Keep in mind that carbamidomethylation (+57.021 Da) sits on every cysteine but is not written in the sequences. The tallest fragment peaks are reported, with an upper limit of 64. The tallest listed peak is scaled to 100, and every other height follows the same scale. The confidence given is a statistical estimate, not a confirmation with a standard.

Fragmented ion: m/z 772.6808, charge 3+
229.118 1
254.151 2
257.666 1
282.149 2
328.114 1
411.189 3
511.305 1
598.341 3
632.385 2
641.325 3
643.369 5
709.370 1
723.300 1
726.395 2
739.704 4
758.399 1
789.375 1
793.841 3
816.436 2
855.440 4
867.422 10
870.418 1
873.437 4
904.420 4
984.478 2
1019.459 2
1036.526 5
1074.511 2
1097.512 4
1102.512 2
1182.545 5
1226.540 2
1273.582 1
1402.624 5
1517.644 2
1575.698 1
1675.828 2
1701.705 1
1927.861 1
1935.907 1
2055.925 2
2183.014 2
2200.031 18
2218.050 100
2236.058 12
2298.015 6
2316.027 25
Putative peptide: R[Label:13C(6)]QLLDS[Phospho]DEEQEEDEGR[Label:13C(6)]NR[Label:13C(6)] - high, 90%
Mods: a heavy SILAC label on R1, phosphorylation on S6, a heavy SILAC label on R16 and a heavy SILAC label on R18
Calculated mass: 2315.0161 Da
Precursor mass error: +1.9 ppm
Matched intensity: 22%
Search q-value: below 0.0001
Protein: Protein timeless homolog (TIMELESS, Q9UNS1)
Protein positions: 1168-1185
Species: Homo sapiens
Observed mass: 2315.021 Da
Order not fixed by the main ion series: R1-D5, E9-E12, G15-R18
Annotated peaks:
257.67 y4^2+
632.39 b5
643.37 y5
758.40 y6
793.84 y13-98^2+
816.44 b7-98
870.42 y7-17
1019.46 b17-98^2+
1074.51 b9-98
1273.58 y10
1402.62 y11
1517.64 y12
1575.70 b13-98
1701.71 y14-98
1927.86 y16-98
2055.93 y17-98
2316.03 p

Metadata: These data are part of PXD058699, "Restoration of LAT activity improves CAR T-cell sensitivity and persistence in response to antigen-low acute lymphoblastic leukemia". organism=Homo sapiens. Proteins were proteolysed with trypsin. The mass spectrometer was Q Exactive HF-X. Peaks come from MaxQuant's processed lists, in which most multiply charged fragments are given as 1+.